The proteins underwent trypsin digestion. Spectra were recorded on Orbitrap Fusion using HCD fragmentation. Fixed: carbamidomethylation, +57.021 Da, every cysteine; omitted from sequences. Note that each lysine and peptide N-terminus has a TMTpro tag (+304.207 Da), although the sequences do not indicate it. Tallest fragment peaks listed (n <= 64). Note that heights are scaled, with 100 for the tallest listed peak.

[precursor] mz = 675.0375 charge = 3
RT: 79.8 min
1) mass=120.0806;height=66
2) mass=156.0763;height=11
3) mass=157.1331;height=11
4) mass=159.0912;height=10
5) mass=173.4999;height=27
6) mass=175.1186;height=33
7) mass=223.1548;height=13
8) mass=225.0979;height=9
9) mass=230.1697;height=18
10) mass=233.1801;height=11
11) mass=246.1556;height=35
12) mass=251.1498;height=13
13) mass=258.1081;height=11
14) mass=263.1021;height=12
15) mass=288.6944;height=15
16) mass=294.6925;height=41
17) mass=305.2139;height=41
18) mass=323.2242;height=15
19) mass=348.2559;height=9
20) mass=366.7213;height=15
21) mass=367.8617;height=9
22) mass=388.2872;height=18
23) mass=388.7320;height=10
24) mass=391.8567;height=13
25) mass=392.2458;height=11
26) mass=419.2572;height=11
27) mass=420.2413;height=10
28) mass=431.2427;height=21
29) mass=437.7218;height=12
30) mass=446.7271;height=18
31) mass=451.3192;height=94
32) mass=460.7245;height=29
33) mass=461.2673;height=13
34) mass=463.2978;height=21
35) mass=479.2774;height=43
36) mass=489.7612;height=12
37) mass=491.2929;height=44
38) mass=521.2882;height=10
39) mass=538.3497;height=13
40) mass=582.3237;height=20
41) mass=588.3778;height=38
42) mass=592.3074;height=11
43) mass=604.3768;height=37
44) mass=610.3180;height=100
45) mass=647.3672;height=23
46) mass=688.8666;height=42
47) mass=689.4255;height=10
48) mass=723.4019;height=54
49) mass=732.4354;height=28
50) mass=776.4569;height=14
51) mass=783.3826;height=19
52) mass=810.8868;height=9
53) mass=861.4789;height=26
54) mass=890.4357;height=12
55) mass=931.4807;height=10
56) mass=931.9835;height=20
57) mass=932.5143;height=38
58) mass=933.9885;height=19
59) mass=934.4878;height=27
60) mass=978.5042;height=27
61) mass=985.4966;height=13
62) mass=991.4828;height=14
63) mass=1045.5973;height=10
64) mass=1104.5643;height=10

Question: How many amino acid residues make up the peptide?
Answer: A total of 12 residues.

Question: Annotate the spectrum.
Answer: y1+ at 451.3192, y2+ at 588.3778, y2++ at 294.6925, y3+ at 689.4255, y4+ at 776.4569, y4++ at 388.7320, y6++ at 489.7612, b1+ at 491.2929, b2+ at 604.3768, b3+ at 732.4354, b4+ at 861.4789, b5+ at 932.5143, b6+ at 1045.5973, a1+ at 463.2978, immonium W at 159.0912, whole tag at 305.2139

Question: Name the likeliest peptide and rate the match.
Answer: WLQEALSDSTHK
Estimated probability: 90%